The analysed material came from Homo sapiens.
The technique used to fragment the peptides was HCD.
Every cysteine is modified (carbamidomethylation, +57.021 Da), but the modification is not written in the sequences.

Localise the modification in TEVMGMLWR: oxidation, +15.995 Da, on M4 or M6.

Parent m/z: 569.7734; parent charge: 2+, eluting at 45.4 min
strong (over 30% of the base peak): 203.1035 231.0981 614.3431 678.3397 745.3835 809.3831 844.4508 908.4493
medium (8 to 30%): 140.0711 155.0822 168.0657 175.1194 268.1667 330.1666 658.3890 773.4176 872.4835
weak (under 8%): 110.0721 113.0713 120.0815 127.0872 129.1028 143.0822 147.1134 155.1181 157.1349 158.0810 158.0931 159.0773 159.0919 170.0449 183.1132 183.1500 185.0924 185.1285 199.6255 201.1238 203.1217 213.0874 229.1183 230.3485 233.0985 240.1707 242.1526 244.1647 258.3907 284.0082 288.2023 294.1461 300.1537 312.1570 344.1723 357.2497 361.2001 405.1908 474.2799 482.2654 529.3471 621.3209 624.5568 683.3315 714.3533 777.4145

Modified at M6: TEVMGM[+15.9949]LWR. When tested against y4 at 621.3209 and y5 at 678.3397, the placement at M6 holds and the placement at M4 does not.

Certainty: 99%
Labelled peaks:
175.12	y1 +R
361.20	y2 +W
474.28	y3 +L
621.32	y4 +M[+15.9949]
678.34	y5 +G
809.38	y6 +M
405.19	y6(2+)
908.45	y7 +V
231.10	b2 +TE
330.17	b3 +V
158.09	y1-17
344.17	y2-17
614.34	y5-64
745.38	y6-64
844.45	y7-64
213.09	b2-18
312.16	b3-18
714.35	b7-64
203.10	a2
201.12	int. EV-28
229.12	int. EV
159.09	immonium W